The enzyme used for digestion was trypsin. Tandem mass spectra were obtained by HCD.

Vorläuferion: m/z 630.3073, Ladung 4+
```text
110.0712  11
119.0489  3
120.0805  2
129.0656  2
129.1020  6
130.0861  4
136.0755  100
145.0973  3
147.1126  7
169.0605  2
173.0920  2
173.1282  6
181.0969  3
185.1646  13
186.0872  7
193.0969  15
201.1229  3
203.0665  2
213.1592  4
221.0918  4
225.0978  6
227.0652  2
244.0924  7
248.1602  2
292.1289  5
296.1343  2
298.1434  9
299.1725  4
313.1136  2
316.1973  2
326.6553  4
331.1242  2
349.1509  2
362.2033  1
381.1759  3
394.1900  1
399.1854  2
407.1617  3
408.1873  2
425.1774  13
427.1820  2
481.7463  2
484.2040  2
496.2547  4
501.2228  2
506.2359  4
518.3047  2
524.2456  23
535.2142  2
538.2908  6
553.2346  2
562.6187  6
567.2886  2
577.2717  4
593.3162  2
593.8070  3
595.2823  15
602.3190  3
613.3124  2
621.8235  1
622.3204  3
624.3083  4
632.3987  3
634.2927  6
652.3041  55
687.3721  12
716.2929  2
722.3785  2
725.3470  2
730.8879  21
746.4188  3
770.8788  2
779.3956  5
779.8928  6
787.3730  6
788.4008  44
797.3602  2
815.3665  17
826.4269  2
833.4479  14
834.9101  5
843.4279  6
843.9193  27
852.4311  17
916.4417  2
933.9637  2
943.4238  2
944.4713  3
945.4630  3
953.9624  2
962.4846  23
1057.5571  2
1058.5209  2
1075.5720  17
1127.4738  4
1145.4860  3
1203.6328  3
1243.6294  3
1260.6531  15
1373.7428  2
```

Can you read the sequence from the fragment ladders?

Precursor at m/z 630.3073 and 4+, hence neutral mass 2517.200 Da.

Here is the y series, read from the C-terminus and starting from water plus a proton (19.018):
y1 147.1126: +128.0948 = K
y2 248.1602: +101.0476 = T
y3 362.2033: +114.0431 = N
y4 518.3047: +156.1014 = R
y6 746.4188: +228.1141 = a gap (could be D + L/I, or E + V, in either order)
y7 833.4479: +87.0291 = S
y8 962.4846: +129.0367 = E
y9 1075.5720: +113.0874 = L/I
y10 1203.6328: +128.0608 = Q
y11 1260.6531: +57.0203 = G
y12 1373.7428: +113.0897 = L/I
End of the y ladder to MH+: 1144.46 = a gap of unknown composition

From the N-terminus, the b series, with one proton (1.007) as its origin:
b2 225.0978: +224.0905 = a gap (could be H + S, in either order)
b3 296.1343: +71.0365 = A
b4 425.1774: +129.0431 = E
b5 524.2456: +99.0682 = V
b6 595.2823: +71.0367 = A
b7 652.3041: +57.0218 = G
b8 815.3665: +163.0624 = Y
b9 943.4238: +128.0573 = Q
b11 1145.4860: +202.0622 = a gap (could be A + M, or D + S, in either order)

What the steps support is <gap 224.0905>AEVAGYQ<gap 202.0622>LGQLES<gap 228.1141>RNTK; they leave the rest open. Read L as L or I.

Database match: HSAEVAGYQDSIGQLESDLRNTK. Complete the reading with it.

The gap of 224.0905 is HS, calculated 224.091.
The gap of 202.0622 is DS, calculated 202.059.
The gap of 228.1141 is DL, calculated 228.111.
Its calculated mass is 2517.210 Da, and the precursor gives 2517.200.

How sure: very strong, 99%
Matched peaks: 110.0712 -> immonium H | 129.0656 -> int(AG) | 129.1020 -> y1-H2O | 130.0861 -> y1-NH3 | 136.0755 -> immonium Y | 147.1126 -> y1 | 173.0920 -> y3-NH3²⁺ | 173.1282 -> int(SI-CO) | 186.0872 -> int(GQ) | 193.0969 -> int(GY-CO) | 201.1229 -> int(SI) | 203.0665 -> int(DS) | 221.0918 -> int(GY) | 225.0978 -> b2 | 244.0924 -> int(QD) | 248.1602 -> y2 | 292.1289 -> int(YQ) | 296.1343 -> b3 | 298.1434 -> b6²⁺ | 299.1725 -> int(IGQ) | 313.1136 -> int(QDS-H2O) | 316.1973 -> y5²⁺ | 326.6553 -> b7²⁺ | 331.1242 -> int(QDS) | 349.1509 -> int(GYQ) | 362.2033 -> y3 | 399.1854 -> b8-H2O²⁺ | 408.1873 -> b8²⁺ | 425.1774 -> b4 | 481.7463 -> y8²⁺ | 496.2547 -> a5 | 506.2359 -> b5-H2O | 518.3047 -> y4 | 524.2456 -> b5 | 538.2908 -> y9²⁺ | 567.2886 -> a6 | 577.2717 -> b6-H2O | 593.3162 -> y10-H2O²⁺ | 593.8070 -> y10-NH3²⁺ | 595.2823 -> b6 | 602.3190 -> y10²⁺ | 621.8235 -> y11-H2O²⁺ | 622.3204 -> y11-NH3²⁺ | 624.3083 -> a7 | 634.2927 -> b7-H2O | 652.3041 -> b7 | 687.3721 -> y12²⁺ | 722.3785 -> y13-NH3²⁺ | 730.8879 -> y13²⁺ | 746.4188 -> y6 | 779.3956 -> y14-H2O²⁺ | 779.8928 -> y14-NH3²⁺ | 787.3730 -> a8 | 788.4008 -> y14²⁺ | 797.3602 -> b8-H2O | 815.3665 -> b8 | 833.4479 -> y7 | 843.4279 -> y15-H2O²⁺ | 843.9193 -> y15-NH3²⁺ | 852.4311 -> y15²⁺ | 933.9637 -> y16²⁺ | 943.4238 -> b9 | 944.4713 -> y8-H2O | 945.4630 -> y8-NH3 | 953.9624 -> y17-NH3²⁺ | 962.4846 -> y8 | 1057.5571 -> y9-H2O | 1075.5720 -> y9 | 1127.4738 -> b11-H2O | 1145.4860 -> b11 | 1203.6328 -> y10 | 1243.6294 -> y11-NH3 | 1260.6531 -> y11 | 1373.7428 -> y12